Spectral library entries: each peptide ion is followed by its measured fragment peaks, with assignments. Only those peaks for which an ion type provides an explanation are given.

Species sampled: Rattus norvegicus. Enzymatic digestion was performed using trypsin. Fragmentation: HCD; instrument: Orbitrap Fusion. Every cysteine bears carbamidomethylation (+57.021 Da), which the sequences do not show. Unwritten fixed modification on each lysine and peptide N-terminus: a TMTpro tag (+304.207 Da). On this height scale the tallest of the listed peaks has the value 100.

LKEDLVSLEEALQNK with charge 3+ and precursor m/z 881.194
243.1340 11 internal-LE
305.2144 51 cleaved tag
418.2984 28 b1+
425.8041 11 b2++
451.3199 100 y1+
547.8384 88 b4++
565.3630 55 y2+
604.3804 48 b5++
653.9145 50 b6++
676.3941 17 y3-NH3+
688.4246 37 b7-H2O++
693.4218 36 y3+
697.4302 52 b7++
753.9731 11 b8++
754.4758 16 b8++ M+1
806.5046 26 y4+
818.4938 46 b9++
877.5397 18 y5+
883.0142 53 b10++
918.5334 41 b11++
1006.5872 11 y6+
Posterior probability: 99%

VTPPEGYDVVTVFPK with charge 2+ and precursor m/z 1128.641
120.0807 8 F immonium
227.1026 5 internal-PE
305.2143 41 cleaved tag
376.2878 26 a1+
404.2826 67 b1+
451.3196 48 y1+
477.3352 6 a2+
487.3194 7 b2-H2O+
505.3304 54 b2+
544.2396 5 internal-PPEGY
548.3723 100 y2+
562.2139 6 internal-PEGYD
659.2665 19 internal-PPEGYD
695.4406 30 y3+
794.5088 6 y4+
828.4778 6 b5+
876.4809 8 y13++
895.5570 10 y5+
1163.5889 13 b8+
1262.6600 5 b9+
Posterior probability: 99%

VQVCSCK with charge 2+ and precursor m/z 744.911
305.2142 58 cleaved tag
376.2877 63 a1+
404.2826 100 b1+
451.3196 34 y1+
504.3461 8 a2+
532.3411 83 b2+
603.4147 14 a3+
611.3499 27 y2+
631.4094 39 b3+
698.3822 36 y3+
736.3984 5 prec-NH3++
763.4456 6 a4+
791.4399 23 b4+
858.4128 57 y4+
878.4719 11 b5+
957.4808 21 y5+
1010.5081 7 a6+
1038.5022 5 b6+
1068.5133 8 y6-NH3+
1085.5386 29 y6+
Posterior probability: 99%

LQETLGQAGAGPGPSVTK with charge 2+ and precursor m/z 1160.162
305.2143 55 cleaved tag
390.3035 46 a1+
418.2983 97 b1+
451.3197 98 y1+
546.3570 50 b2+
552.3672 100 y2+
651.4359 26 y3+
675.3988 61 b3+
748.4515 19 a4+
758.4378 11 b4-H2O+
776.4467 56 b4+
835.5202 52 y5+
889.5309 35 b5+
892.5411 20 y6+
946.5513 26 b6+
989.5940 68 y7+
1046.6147 68 y8+
1074.6107 37 b7+
1117.6516 15 y9+
1145.6476 21 b8+
1146.6498 22 b8+ M+1
1174.6744 26 y10+
1202.6691 22 b9+
1245.7091 19 y11+
1246.7112 25 y11+ M+1
1273.7076 19 b10+
1274.7079 27 b10+ M+1
1330.7283 11 b11+
Posterior probability: 99%

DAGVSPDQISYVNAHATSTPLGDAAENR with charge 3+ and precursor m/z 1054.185
136.0758 13 Y immonium
175.1190 14 y1+
209.1032 14 internal-AH
289.1618 25 y2+
305.2142 12 cleaved tag
341.1454 41 internal-PDQ
420.2412 25 b1+
428.1772 12 internal-SPDQ
491.2781 12 b2+
548.2994 20 b3+
560.2782 66 y5+
619.3727 15 a4+
647.3677 63 b4+
716.3896 17 b5-H2O+
732.3268 11 y7+
734.3997 100 b5+
942.4625 58 y9+
946.4791 25 b7+
1043.5090 15 y10+
1074.5370 29 b8+
1130.5415 19 y11+
1187.6213 11 b9+
1231.5897 48 y12+
1302.6266 43 y13+
1439.6854 18 y14+
Posterior probability: 99%

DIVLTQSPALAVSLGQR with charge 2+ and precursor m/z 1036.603
175.1188 19 y1+
305.2142 28 cleaved tag
353.2182 6 internal-PALA
360.1985 7 y3+
420.2411 100 b1+
473.2829 6 y4+
505.3301 13 a2+
533.3250 55 b2+
560.3148 9 y5+
604.3984 9 a3+
632.3933 59 b3+
730.4197 9 y7+
745.4775 29 b4+
828.5139 7 b5-H2O+
846.5247 10 b5+
974.5831 8 b6+
1011.5939 34 y10+
1061.6149 10 b7+
1098.6252 22 y11+
1226.6846 12 y12+
1327.7317 29 y13+
1440.8157 26 y14+
1539.8849 15 y15+
1652.9670 16 y16+
Posterior probability: 99%